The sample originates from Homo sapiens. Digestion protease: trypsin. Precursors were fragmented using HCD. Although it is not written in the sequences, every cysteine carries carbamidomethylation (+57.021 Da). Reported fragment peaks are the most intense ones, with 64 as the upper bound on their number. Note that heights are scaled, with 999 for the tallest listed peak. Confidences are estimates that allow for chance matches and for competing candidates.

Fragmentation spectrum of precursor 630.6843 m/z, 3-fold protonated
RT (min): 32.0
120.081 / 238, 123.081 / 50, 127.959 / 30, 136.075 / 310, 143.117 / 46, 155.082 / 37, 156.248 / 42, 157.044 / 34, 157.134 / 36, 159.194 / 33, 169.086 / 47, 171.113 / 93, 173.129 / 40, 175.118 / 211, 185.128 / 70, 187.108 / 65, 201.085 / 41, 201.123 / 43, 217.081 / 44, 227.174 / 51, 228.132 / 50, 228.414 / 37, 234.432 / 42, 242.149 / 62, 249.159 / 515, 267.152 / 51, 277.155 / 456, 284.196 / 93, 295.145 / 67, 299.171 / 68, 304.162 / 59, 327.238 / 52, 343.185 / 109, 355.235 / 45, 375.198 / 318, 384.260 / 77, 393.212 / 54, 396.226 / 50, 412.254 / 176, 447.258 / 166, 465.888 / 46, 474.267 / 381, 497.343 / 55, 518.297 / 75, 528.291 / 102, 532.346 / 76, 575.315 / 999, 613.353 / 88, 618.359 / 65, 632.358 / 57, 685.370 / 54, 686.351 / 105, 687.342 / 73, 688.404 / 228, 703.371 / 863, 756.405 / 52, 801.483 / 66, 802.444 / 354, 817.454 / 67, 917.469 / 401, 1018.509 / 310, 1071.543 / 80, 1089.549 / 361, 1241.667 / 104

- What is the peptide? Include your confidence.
  LYIGLAGLATDVQTVAQ[Deamidated]R
Confidence in the match: 99%

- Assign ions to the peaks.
  575.315,y5
703.371,y6
249.159,a2
277.155,b2
917.469,y8
474.267,y4
1089.549,y10
802.444,y7
375.198,y3
136.075,imm Y
1018.509,y9
688.404,b7
175.118,y1
447.258,b4
343.185,y6-H2O^2
686.351,y6-NH3
171.113,internal IG
284.196,internal IGL
1071.543,y10-H2O
185.128,internal LA
299.171,internal GLAG
801.483,b8
242.149,internal GLA
304.162,y2
685.370,y6-H2O
393.212,y7-NH3^2
228.132,internal VQ
143.117,internal IG-CO
355.235,internal IGLA
217.081,internal TD
201.123,internal TV
201.085,internal AQ[Deamidated]
173.129,internal TV-CO
157.134,internal LA-CO

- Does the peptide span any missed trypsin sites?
  No missed cleavages.